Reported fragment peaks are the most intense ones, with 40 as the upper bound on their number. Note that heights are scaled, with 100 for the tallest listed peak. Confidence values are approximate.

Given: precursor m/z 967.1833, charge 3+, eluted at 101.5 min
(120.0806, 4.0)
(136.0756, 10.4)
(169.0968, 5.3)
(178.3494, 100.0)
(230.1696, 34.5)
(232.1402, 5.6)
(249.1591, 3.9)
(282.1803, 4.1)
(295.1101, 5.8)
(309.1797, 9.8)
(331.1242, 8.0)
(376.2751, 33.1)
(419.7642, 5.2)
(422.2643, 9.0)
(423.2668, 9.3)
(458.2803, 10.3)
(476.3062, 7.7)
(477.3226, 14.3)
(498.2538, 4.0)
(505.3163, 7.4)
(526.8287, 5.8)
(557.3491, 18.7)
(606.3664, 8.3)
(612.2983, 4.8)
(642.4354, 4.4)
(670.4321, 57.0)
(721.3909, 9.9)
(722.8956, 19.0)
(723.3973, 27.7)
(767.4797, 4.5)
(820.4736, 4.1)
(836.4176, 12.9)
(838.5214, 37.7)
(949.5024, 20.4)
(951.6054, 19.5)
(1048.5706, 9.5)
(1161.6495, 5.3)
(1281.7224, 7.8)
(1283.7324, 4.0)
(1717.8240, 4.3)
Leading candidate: [TMT6plex]-VEVLPALTDNYMYLVIDDETK[TMT6plex] - 0.99
Mods: a TMT 6/10/11-plex tag on the N-terminus and a TMT 6/10/11-plex tag on K21
Theoretical neutral mass: 2898.5342 Da
Mass error: -2.1 ppm
Matched intensity: 61%
Backbone bonds with an ion: 15 of 20
Observed mass: 2898.528 Da
Residues whose order the peaks leave open: V1-E2, T8-N10, Y11-Y13
Identified fragments:
(120.0806, 4.0) unassigned
(136.0756, 10.4) Y immonium
(169.0968, 5.3) int. PA
(178.3494, 100.0) unassigned
(230.1696, 34.5) tag ion
(232.1402, 5.6) unassigned
(249.1591, 3.9) unassigned
(282.1803, 4.1) int. LPA
(295.1101, 5.8) int. YM
(309.1797, 9.8) unassigned
(331.1242, 8.0) int. TDN
(376.2751, 33.1) y1
(419.7642, 5.2) unassigned
(422.2643, 9.0) unassigned
(423.2668, 9.3) unassigned
(458.2803, 10.3) b2
(476.3062, 7.7) unassigned
(477.3226, 14.3) y2
(498.2538, 4.0) int. PALTD
(505.3163, 7.4) unassigned
(526.8287, 5.8) unassigned
(557.3491, 18.7) b3
(606.3664, 8.3) y3
(612.2983, 4.8) int. PALTDN
(642.4354, 4.4) a4
(670.4321, 57.0) b4
(721.3909, 9.9) y4
(722.8956, 19.0) unassigned
(723.3973, 27.7) unassigned
(767.4797, 4.5) b5
(820.4736, 4.1) unassigned
(836.4176, 12.9) y5
(838.5214, 37.7) b6
(949.5024, 20.4) y6
(951.6054, 19.5) b7
(1048.5706, 9.5) y7
(1161.6495, 5.3) y8
(1281.7224, 7.8) b10
(1283.7324, 4.0) unassigned
(1717.8240, 4.3) unassigned

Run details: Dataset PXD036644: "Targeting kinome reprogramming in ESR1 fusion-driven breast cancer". The study's record names Homo sapiens and Mus musculus. Cryo-pulverized tumors lysed in 8M urea, LysC/trypsin digested, TMT11 labelled, high-pH RP fractionated (96 to 25 fractions); Fe-NTA phosphopeptide enrichment; Easy-nLC 1200 with Orbitrap Fusion Lumos, HCD. The sample: material: patient-derived xenograft tumor; clinical group: ER-positive breast cancer; fraction: 05. Enzyme used for proteolysis: trypsin. The technique used to fragment the peptides was HCD.